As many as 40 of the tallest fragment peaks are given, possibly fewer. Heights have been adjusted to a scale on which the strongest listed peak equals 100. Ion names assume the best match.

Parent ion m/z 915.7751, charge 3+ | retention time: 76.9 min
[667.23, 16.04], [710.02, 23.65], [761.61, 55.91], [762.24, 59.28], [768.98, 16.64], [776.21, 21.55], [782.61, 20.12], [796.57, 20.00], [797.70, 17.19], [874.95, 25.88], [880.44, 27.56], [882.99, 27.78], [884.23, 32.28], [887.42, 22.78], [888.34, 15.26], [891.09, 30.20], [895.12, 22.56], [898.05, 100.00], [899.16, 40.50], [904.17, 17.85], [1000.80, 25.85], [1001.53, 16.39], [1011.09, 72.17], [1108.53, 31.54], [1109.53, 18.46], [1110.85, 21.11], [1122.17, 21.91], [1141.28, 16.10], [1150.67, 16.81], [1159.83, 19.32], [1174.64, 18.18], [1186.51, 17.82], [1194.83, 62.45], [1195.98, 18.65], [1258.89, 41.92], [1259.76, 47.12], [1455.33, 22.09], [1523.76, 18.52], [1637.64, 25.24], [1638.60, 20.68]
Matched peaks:
ion	m/z
y8	796.57
y11 +PSQ	1108.53
b12++	762.24
b13 +D	1637.64
b17++	1011.09
b20++ +PSL	1159.83
b21++ +A	1194.83
b22++ +Q	1258.89
b20-H2O++ or y22-H2O++	1150.67
y11 isotope	1109.53
b13 isotope	1638.60
Proposed peptide: [TMT6plex]-TPSTM[Oxidation]ENDSSNLDPSQAPSLAQPL, probability 0.60
Measured neutral mass: 2744.303 Da

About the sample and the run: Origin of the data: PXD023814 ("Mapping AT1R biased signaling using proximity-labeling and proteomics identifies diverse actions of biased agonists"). Sample from Homo sapiens. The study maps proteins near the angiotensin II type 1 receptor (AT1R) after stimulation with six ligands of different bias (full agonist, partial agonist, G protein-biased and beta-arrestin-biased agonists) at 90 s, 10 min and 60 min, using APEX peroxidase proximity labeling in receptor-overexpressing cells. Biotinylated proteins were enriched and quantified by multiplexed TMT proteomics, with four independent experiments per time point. Cleavage enzyme: trypsin. Fragmentation used: CID. The fragment scans are low resolution (about ±0.5 m/z).